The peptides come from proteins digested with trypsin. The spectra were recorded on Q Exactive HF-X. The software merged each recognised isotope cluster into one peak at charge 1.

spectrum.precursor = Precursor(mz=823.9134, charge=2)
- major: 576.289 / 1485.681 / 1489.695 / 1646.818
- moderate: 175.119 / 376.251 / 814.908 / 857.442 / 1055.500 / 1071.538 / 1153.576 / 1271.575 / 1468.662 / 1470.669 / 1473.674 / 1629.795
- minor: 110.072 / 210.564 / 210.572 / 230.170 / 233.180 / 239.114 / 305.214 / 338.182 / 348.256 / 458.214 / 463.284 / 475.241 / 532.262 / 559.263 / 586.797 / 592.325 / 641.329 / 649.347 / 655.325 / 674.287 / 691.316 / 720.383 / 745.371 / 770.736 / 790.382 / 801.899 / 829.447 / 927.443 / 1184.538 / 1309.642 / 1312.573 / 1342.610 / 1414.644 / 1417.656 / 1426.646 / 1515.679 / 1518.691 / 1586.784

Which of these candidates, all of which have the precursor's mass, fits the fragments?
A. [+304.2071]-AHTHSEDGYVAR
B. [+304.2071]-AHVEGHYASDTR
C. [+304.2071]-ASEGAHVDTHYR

Option: C; peptide: [+304.2071]-ASEGAHVDTHYR. b and y ions matched: 3 for A, 3 for B and 20 for C.

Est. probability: 99%
Peak identities: 110.072 (H immonium) | 175.119 (y1) | 305.214 (intact tag) | 338.182 (y2) | 348.256 (a1) | 376.251 (b1) | 458.214 (y3-NH3) | 463.284 (b2) | 475.241 (y3) | 559.263 (y4-NH3) | 576.289 (y4) | 586.797 (b9++) | 592.325 (b3) | 649.347 (b4) | 655.325 (b10++) | 674.287 (y5-NH3) | 691.316 (y5) | 720.383 (b5) | 790.382 (y6) | 814.908 (p-H2O++) | 829.447 (a6) | 857.442 (b6) | 927.443 (y7) | 1055.500 (y9) | 1071.538 (b8) | 1184.538 (y10) | 1271.575 (y11) | 1309.642 (b10) | 1646.818 (p)